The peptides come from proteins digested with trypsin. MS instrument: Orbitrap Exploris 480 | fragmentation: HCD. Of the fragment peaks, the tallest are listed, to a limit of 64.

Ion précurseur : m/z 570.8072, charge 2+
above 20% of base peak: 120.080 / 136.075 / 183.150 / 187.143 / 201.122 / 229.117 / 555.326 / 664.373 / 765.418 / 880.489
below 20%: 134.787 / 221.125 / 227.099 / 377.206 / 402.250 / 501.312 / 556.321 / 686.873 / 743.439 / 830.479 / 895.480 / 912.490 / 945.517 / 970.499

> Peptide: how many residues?
Number of residues: 9.

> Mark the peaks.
{"120.08": "immonium F", "136.08": "immonium Y", "201.12": "a2+", "229.12": "b2+", "501.31": "y4+", "664.37": "y5+", "765.42": "y6+", "912.49": "y7+"}

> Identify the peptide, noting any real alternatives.
DLFTYVLNR [99%]

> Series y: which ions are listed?
y4, y5, y6 and y7.

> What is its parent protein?
Protein BCCIP homolog (ZK1127.4, Q23402), residues 154 to 162.

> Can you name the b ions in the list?
b2.